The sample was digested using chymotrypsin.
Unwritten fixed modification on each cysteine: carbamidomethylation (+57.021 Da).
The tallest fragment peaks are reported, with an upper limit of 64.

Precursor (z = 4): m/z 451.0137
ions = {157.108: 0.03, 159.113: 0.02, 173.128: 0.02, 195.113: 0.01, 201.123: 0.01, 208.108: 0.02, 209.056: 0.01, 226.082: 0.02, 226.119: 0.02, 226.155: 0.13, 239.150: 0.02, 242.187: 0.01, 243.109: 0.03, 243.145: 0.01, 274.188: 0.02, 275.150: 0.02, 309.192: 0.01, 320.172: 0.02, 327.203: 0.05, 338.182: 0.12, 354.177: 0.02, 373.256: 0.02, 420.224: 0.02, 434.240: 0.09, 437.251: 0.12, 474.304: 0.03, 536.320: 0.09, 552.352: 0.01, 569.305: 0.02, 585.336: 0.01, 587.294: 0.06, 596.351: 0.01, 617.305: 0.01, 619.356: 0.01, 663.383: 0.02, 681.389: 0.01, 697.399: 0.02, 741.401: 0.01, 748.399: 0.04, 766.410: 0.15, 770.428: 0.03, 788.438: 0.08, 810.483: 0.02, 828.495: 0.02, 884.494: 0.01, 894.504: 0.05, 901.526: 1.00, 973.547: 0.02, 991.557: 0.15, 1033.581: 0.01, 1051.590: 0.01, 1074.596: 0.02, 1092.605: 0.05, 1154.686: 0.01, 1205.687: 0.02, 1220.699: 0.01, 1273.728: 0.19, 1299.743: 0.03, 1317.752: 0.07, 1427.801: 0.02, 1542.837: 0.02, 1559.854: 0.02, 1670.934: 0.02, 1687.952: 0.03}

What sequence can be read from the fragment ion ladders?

The precursor at m/z 451.0137, charge 4+, has a neutral mass of 1800.026 Da.

y ladder (C-terminus first), start = water + proton (19.018):
y2 338.182: +319.164 = a gap consistent with R + Y
y3 437.251: +99.069 = V
y4 536.320: +99.069 = V
y6 766.410: +230.090 = a gap consistent with E + T, or M + V
y7 894.504: +128.094 = K
y8 991.557: +97.053 = P
y9 1092.605: +101.048 = T
y10 1220.699: +128.094 = K
y11 1317.752: +97.053 = P
y13 1559.854: +242.102 = a gap consistent with N + Q
y14 1687.952: +128.098 = K
The last y ion falls 113.08 short of MH+, which corresponds to L/I

With a proton (1.007) as the starting point, the b ladder from the N-terminus reads:
b2 242.187: +241.180 = a gap consistent with K + L/I
b(n) 810.483: +568.296 = a gap of unknown composition

These singly charged ions give only part of the sequence: LK<gap 242.102>PKTPK<gap 230.090>VV<gap 319.164>. Each L may be isoleucine.

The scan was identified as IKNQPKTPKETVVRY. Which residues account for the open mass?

NQ accounts for the 242.102 gap (calc. 242.102).
ET accounts for the 230.090 gap (calc. 230.090).
RY accounts for the 319.164 gap (calc. 319.164).
Whole peptide: calculated 1800.026 Da, measured 1800.026.

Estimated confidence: very strong, 99%
Annotated peaks: b2+ 242.187 | PKT-H2O internal 309.192 | y2-H2O+ 320.172 | PKT internal 327.203 | y2+ 338.182 | y3-NH3+ 420.224 | y3+ 437.251 | y4+ 536.320 | PKTPK internal 552.352 | y5-H2O+ 619.356 | PKTPKE internal 681.389 | y6-H2O+ 748.399 | y6+ 766.410 | b7+ 810.483 | y7+ 894.504 | y8-H2O+ 973.547 | y8+ 991.557 | y9-H2O+ 1074.596 | y9+ 1092.605 | y10+ 1220.699 | y11-H2O+ 1299.743 | y11+ 1317.752 | y12-H2O+ 1427.801 | y13-NH3+ 1542.837 | y13+ 1559.854 | y14-NH3+ 1670.934 | y14+ 1687.952